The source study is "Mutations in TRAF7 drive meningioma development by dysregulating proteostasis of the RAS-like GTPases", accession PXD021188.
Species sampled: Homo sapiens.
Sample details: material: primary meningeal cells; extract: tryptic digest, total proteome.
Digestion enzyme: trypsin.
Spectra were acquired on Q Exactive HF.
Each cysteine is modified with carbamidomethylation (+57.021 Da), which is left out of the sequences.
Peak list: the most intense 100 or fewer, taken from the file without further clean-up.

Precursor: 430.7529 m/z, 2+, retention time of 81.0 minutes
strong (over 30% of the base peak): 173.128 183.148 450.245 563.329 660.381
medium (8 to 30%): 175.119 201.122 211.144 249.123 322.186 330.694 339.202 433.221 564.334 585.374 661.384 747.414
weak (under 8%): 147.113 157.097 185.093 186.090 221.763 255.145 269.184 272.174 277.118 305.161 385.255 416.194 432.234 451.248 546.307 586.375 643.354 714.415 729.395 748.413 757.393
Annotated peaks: 175.119 (y1 +R) | 322.186 (y2 +F) | 450.245 (y3 +Q) | 563.329 (y4 +L) | 660.381 (y5 +P) | 330.694 (y5++) | 747.414 (y6 +S) | 201.122 (b2 +IS) | 305.161 (y2-NH3) | 432.234 (y3-H2O) | 433.221 (y3-NH3) | 546.307 (y4-NH3) | 643.354 (y5-NH3) | 729.395 (y6-H2O) | 173.128 (a2) | 157.097 (int SP-CO) | 183.148 (int PL-CO) | 185.093 (int SP) | 211.144 (int PL) | 339.202 (int PLQ) | 451.248 (y3 isotope) | 564.334 (y4 isotope) | 661.384 (y5 isotope) | 748.413 (y6 isotope)
Likeliest peptide: ISPLQFR 95%
Modifications: none | Theoretical neutral mass: 859.4916 Da | Bonds covered: 6 of 6 | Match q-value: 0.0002 | Neutral mass: 859.491 Da | Order taken from the database: none